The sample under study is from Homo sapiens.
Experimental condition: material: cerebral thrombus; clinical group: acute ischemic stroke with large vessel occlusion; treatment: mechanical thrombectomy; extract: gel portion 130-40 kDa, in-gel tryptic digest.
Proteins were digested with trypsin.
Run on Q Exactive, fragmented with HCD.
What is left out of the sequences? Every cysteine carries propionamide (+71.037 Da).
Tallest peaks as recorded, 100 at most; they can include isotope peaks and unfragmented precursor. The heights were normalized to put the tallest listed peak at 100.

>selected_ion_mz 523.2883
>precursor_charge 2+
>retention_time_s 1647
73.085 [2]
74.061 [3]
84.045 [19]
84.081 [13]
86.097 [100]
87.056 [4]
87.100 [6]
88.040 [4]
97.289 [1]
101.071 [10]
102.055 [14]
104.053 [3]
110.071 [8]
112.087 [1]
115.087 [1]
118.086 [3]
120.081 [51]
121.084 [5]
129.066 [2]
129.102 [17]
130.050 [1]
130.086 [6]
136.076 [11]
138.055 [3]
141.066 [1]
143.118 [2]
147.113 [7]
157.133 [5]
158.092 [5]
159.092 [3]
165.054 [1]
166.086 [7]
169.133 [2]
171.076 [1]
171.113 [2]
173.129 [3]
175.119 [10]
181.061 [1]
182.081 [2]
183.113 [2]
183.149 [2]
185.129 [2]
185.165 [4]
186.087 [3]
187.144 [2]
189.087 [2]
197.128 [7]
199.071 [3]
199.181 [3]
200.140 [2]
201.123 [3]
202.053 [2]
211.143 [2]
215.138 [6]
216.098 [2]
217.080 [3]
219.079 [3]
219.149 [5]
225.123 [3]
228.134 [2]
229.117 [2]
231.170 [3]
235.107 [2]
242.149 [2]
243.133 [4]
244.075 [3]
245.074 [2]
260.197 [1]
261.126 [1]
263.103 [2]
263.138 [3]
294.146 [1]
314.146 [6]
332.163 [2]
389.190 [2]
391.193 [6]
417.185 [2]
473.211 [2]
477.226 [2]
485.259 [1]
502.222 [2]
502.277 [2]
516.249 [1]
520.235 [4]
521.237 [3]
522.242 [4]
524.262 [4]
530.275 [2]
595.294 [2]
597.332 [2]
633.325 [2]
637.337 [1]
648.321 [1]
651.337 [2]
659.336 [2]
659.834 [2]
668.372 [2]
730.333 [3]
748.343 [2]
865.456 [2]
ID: NAQIGIAM[+15.9949]LV [about even, 45%]
Precursor neutral mass: 1044.562 Da
Interpreted peaks: 84.045 = immonium Q-NH3; 86.097 = immonium L/I; 87.056 = a1+; 87.100 = immonium L/I iso1; 101.071 = immonium Q; 104.053 = immonium M; 118.086 = y1+; 158.092 = a2+; 186.087 = b2+; 231.170 = y2+; 242.149 = internal-GIA; 314.146 = b3+; 332.163 = internal-IAM[+15.9949]; 597.332 = b6+; 668.372 = b7+